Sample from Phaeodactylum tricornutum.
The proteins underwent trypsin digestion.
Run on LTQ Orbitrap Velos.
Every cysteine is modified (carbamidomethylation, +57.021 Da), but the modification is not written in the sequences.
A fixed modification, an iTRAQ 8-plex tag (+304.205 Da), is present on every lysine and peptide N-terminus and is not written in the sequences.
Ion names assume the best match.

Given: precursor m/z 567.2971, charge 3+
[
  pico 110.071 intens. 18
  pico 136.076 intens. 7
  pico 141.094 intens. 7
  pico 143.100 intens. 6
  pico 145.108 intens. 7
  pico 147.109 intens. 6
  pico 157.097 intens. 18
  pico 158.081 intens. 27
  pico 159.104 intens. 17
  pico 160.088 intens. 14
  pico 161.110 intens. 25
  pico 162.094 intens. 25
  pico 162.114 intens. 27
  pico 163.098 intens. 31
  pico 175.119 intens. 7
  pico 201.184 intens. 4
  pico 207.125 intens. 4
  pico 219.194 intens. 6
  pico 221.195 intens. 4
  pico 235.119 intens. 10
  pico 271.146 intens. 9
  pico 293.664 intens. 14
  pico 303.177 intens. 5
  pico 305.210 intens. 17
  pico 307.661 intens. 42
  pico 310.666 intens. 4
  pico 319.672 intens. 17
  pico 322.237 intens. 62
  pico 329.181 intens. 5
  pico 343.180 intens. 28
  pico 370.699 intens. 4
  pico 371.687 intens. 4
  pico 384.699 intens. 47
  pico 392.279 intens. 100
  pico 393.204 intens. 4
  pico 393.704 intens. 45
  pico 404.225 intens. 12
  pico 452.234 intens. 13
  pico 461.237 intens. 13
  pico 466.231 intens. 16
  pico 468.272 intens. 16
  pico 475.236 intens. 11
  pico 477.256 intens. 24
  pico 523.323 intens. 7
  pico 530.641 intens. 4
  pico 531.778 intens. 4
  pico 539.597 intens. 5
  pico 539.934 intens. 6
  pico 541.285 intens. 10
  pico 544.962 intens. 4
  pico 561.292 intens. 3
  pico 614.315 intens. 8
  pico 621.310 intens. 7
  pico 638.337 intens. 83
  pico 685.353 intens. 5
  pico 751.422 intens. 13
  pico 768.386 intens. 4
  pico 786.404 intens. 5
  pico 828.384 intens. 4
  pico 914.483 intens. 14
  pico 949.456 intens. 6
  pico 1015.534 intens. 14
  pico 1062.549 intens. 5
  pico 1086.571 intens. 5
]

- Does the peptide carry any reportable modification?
  Modifications to report: none.

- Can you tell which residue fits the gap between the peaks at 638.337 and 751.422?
  Gap: 113.085 | Match: leucine or isoleucine (L/I) | Residue mass: 113.084

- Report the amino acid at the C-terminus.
  R, that is, arginine.

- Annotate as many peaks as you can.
  H immonium = 110.071, Y immonium = 136.076, y1+ = 175.119, int. PH-CO = 207.125, int. PH = 235.119, y5++ = 271.146, y3+ = 303.177, intact tag = 305.210, b3++ = 307.661, y6-H2O++ = 310.666, y6++ = 319.672, b4++ = 343.180, b5-H2O++ = 384.699, b5++ = 393.704, y4+ = 404.225, b6-H2O++ = 466.231, b6++ = 475.236, b2+ = 477.256, b7++ = 531.778, y5+ = 541.285, precursor-H2O+++ = 561.292, b3+ = 614.315, y6-NH3+ = 621.310, y6+ = 638.337, b4+ = 685.353, y7+ = 751.422, b5-H2O+ = 768.386, b5+ = 786.404, y8+ = 914.483, b6+ = 949.456, y9+ = 1015.534, b7+ = 1062.549, y10+ = 1086.571

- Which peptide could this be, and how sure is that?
  GDHATYLPHTAGR
Confidence in the match: 0.99
Also possible: none close

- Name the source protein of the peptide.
  Small ribosomal subunit protein uS7 domain-containing protein (PHATRDRAFT_29097, B7G544), residues 64 to 76.

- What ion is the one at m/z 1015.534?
  m/z 1015.534 is labelled y9+, which refers to the last 9 residues (TYLPHTAGR), charge 1+.